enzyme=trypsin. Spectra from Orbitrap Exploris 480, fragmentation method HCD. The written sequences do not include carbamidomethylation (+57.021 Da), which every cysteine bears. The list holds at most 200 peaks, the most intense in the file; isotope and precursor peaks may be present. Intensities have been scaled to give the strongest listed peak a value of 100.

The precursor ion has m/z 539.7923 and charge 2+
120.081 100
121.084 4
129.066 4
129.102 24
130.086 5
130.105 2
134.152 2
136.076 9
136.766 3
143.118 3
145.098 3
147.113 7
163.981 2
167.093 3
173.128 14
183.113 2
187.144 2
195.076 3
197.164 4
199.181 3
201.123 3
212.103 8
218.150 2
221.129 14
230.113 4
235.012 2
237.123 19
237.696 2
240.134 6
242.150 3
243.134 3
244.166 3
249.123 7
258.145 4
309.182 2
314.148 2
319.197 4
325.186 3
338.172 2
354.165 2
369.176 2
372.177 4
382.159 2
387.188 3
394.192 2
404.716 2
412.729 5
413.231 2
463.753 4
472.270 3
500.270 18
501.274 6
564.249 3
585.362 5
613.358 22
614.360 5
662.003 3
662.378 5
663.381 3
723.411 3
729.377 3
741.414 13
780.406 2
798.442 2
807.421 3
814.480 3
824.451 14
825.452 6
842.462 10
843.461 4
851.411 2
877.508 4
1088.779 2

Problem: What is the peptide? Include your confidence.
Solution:
* KEELLQTFA, almost certain

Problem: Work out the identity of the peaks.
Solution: y2 at 237.123, y3 at 338.172, b2 at 258.145, b3 at 387.188, b4 at 500.270, b5 at 613.358, b6 at 741.414, b7 at 842.462, b2-H2O at 240.134, b3-H2O at 369.176, b6-H2O at 723.411, b7-H2O at 824.451, b7-H2O++ at 412.729, a5 at 585.362, internal QT-H2O at 212.103, internal TF-CO at 221.129, internal QT at 230.113, internal LQ at 242.150, internal EL at 243.134, internal TF at 249.123, internal EEL-H2O at 354.165, internal EEL at 372.177, imm(F) at 120.081, imm(F) isotope at 121.084, b7-H2O++ isotope at 413.231, b4 isotope at 501.274, b5 isotope at 614.360, b7-H2O isotope at 825.452, b7 isotope at 843.461

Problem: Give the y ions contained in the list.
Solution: y2 and y3.